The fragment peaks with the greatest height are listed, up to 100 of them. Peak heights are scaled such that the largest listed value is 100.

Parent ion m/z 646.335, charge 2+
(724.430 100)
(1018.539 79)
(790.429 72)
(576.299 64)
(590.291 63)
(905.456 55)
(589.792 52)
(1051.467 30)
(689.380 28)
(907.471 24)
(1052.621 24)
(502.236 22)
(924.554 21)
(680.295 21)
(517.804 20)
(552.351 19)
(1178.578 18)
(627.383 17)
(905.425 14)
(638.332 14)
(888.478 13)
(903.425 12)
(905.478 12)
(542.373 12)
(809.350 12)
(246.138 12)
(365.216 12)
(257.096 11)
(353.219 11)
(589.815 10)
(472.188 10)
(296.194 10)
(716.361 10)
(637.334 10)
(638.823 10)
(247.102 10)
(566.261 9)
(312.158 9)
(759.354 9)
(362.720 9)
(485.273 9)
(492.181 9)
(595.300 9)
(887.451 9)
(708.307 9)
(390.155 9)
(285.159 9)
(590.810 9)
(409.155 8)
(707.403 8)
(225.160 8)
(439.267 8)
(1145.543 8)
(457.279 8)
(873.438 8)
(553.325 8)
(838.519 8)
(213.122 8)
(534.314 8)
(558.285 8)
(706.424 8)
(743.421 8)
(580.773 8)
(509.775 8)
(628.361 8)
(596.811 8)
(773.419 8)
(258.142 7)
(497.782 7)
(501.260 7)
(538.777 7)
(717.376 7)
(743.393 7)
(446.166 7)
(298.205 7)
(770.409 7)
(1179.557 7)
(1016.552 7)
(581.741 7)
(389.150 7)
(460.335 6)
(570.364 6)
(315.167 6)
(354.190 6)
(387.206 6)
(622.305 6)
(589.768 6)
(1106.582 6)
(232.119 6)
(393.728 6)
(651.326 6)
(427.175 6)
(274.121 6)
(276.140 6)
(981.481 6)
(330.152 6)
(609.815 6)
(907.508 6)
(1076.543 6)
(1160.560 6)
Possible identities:
#1 LC(+57.02)LDTLGKDEK	50%
#2 LC(+57.02)LDTIGKDEK	50%
Neutral mass: 1290.655 Da
Identified fragments for the first candidate:
y2-H2O: 258.142
b2: 274.121
b3: 387.206
C(+57.02)LD internal: 389.150
y4-H2O: 501.260
b4: 502.236
y9 2+: 509.775
y5-H2O: 558.285
y5: 576.299
y10 2+: 589.792
y10 2+ isotope: 590.291
parent-H2O 2+: 637.334
y6: 689.380
b6: 716.361
y7: 790.429
y8-H2O: 887.451
y8: 905.456
y9: 1018.539
b10: 1145.543
y10-H2O: 1160.560
y10: 1178.578

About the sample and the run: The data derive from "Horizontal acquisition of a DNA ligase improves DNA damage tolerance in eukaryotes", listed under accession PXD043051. Source species: Adineta vaga. Sample conditions: material: whole animal soluble protein extract. The digest was prepared with trypsin. Measured on timsTOF Pro.